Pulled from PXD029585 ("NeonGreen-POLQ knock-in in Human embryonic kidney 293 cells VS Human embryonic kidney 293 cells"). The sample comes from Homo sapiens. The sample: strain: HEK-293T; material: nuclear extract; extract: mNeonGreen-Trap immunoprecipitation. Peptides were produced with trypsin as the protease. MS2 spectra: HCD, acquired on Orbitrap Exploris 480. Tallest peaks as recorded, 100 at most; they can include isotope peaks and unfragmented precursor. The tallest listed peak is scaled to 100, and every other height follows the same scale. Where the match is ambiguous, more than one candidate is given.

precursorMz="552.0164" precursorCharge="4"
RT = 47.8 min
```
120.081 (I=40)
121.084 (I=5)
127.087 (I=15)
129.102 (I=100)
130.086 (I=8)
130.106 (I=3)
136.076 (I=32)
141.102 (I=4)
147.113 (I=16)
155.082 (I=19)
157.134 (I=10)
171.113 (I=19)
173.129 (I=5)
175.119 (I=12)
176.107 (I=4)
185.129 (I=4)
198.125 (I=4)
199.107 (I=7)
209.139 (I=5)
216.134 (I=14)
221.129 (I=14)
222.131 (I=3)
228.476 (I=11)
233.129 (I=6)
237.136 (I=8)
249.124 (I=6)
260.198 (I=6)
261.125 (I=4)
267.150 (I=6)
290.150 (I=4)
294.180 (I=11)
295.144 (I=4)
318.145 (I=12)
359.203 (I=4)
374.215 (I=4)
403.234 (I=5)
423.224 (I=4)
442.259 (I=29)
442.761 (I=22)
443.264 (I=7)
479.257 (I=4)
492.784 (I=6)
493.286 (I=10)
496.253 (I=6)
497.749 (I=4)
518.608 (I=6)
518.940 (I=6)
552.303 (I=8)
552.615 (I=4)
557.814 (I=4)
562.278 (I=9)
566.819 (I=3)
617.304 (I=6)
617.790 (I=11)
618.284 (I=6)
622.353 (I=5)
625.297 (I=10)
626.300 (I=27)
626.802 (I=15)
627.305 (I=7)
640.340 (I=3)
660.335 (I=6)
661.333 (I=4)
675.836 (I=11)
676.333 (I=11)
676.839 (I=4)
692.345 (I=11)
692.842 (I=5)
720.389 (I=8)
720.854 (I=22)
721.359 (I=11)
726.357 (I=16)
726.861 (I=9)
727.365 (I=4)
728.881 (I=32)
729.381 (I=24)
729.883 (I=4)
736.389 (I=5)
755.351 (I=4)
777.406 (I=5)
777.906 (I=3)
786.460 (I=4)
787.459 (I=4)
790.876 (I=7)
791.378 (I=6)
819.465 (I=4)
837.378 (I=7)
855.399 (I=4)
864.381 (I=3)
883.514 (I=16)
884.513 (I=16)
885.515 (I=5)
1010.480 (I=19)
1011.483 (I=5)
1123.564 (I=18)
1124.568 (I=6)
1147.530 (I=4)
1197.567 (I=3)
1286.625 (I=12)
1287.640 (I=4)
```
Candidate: HVSTAEETVQEEEREIYR [99%]
PTMs: none; Chemical formula: C92H145N27O36; Calculated mass: 2204.0346 Da; Precursor error: +0.9 ppm; Bonds covered: 9 of 17; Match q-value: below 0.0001; Protein match: Sentrin-specific protease 1 (SENP1, Q9P0U3); Precursor neutral mass: 2204.036 Da
Assigned peaks: y1 = 175.119 | y7++ = 497.749 | y8++ = 562.278 | y9++ = 626.300 | y10++ = 675.836 | y11++ = 726.357 | y12++ = 790.876 | b2 = 237.136 | b5 = 496.253 | b6 = 625.297 | b8 = 855.399 | y9-H2O++ = 617.304 | y9-NH3++ = 617.790 | b8-H2O = 837.378 | a2 = 209.139 | immonium Y = 136.076 | y9++ 13C = 626.802 | y9++ 13C2 = 627.305 | y10++ 13C = 676.333 | y10++ 13C2 = 676.839 | y11++ 13C = 726.861 | y11++ 13C2 = 727.365 | y12++ 13C = 791.378